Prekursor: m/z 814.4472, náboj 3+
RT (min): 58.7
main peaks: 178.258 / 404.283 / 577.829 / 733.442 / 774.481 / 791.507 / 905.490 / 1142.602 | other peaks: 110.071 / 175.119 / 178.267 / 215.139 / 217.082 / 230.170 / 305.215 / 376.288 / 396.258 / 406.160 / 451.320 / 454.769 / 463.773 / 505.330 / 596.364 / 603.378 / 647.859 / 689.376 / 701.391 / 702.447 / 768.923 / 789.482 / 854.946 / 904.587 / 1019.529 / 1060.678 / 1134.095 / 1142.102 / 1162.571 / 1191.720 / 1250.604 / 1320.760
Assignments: {"y1+": 175.119, "internal TL": 215.139, "internal SE": 217.082, "tag ion": 305.215, "a1+": 376.288, "y4++": 396.258, "b1+": 404.283, "b2+": 505.330, "y8++": 596.364, "b4+": 733.442, "y11++": 768.923, "y4-NH3+": 774.481, "y4+": 791.507, "y13++": 854.946, "y5+": 904.587, "b6+": 905.490, "y16++": 1019.529, "y7+": 1060.678, "y8+": 1191.720, "b9+": 1250.604, "y9+": 1320.760}
Best hit: [TMTpro]-VTLDGDSEEMGVIPSK[TMTpro]R
How sure: very high, 99%
Error: +2.8 ppm
Explained intensity: 51%
Bonds covered: 10 of 16
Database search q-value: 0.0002

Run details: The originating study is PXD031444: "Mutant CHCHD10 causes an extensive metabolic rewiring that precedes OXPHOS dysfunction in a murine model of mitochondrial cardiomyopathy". Sample origin: Mus musculus. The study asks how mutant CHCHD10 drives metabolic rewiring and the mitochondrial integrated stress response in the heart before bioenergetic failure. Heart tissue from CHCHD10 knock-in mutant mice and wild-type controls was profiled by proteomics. Experimental condition: material: heart. The proteins were cleaved with trypsin. Instrument used: Orbitrap Fusion Lumos. Fragmentation used: HCD.